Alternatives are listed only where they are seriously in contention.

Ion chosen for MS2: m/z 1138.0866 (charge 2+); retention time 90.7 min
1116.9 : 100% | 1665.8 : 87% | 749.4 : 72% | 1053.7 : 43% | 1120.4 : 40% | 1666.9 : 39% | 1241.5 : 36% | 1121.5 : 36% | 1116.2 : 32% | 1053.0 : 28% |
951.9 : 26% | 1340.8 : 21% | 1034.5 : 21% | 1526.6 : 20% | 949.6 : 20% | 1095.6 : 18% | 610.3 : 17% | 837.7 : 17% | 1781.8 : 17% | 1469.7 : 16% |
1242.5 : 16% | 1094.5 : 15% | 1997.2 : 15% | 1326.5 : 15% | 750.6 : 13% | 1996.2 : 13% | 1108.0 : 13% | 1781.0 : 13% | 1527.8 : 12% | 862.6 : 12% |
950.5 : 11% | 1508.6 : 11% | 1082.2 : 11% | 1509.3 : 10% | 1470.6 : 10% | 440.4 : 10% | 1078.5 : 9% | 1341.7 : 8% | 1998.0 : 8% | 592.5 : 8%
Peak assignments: b7-H2O at 592.5 | b7 at 610.3 | y6 at 749.4 | y6 13C at 750.6 | y7 at 862.6 | y8 at 949.6 | y8 13C at 950.5 | b11 at 1034.5 | y19 2+ at 1053.0 | y9 at 1078.5 | y10 at 1241.5 | y10 13C at 1242.5 | b13 at 1326.5 | y11 at 1340.8 | y11 13C at 1341.7 | y12 at 1469.7 | y12 13C at 1470.6 | b15-H2O at 1508.6 | b15 at 1526.6 | y14 at 1665.8 | y14 13C at 1666.9 | y15 at 1781.0 | y15 13C at 1781.8
Sequence: LGPGGLDPVEVYESLPEELQK(+6.02) - 99%
Modifications: a heavy SILAC label on K21; Calculated mass: 2274.1727 Da; Source protein: Hsp90 co-chaperone Cdc37 (Cdc37, Q61081); Precursor neutral mass: 2274.159 Da

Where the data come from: The origin of the sample is Mus musculus. The sample: strain: TtT/GF; material: cultured cells; silac mix: vehicle (light) and TGFβ (heavy); fraction: fraction 1. Enzymatic digestion was performed using trypsin. MS used: LTQ Orbitrap. Fragment masses are of low resolution, good to about 0.5 m/z.